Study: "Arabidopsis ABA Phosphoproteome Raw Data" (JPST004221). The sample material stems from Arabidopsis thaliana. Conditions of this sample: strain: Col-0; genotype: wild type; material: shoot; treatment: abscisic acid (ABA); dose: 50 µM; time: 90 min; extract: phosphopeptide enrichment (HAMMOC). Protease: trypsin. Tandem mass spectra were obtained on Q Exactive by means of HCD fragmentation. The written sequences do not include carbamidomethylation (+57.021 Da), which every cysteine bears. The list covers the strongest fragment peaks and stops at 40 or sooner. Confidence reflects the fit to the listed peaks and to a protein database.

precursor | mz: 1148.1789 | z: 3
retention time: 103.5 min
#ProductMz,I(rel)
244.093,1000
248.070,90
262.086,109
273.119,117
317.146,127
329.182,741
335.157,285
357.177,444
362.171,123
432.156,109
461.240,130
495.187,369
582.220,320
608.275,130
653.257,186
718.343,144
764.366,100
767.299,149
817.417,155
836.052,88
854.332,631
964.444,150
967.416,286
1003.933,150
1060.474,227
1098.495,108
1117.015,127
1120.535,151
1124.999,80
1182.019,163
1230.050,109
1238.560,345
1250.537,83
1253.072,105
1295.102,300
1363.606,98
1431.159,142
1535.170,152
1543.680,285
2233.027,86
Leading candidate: GADIPTYVM(+15.99)GVNEQDYGHDVANIISNASCTTN
Confidence: confident
Could also be: none
Elemental formula: C143H220N40O55S2
Monoisotopic mass: 3441.5089 Da
Share of listed intensity explained: 85%
Cleavages seen: 15 of 31
Measured neutral mass: 3441.515 Da
Order not shown by the fragments: G1-D3, P5-Y7, G10-V11, N12-A21, T30-N32
Assigned peaks: 335.157 y3; 495.187 y4; 582.220 y5; 653.257 y6; 767.299 y7; 854.332 y8; 967.416 y9; 1543.680 y28++; 244.093 b3; 357.177 b4; 718.343 b7; 817.417 b8; 964.444 b9; 1120.535 b11; 1124.999 b21++; 1182.019 b22++; 1238.560 b23++; 1295.102 b24++; 1431.159 b27++; 317.146 y3-H2O; 1535.170 y28-NH3++; 1230.050 b23-NH3++; 329.182 a4; 248.070 internal-SC; 262.086 internal-CT; 273.119 internal-SNA; 362.171 internal-PTY; 461.240 internal-PTYV; 608.275 internal-PTYVM(+15.99)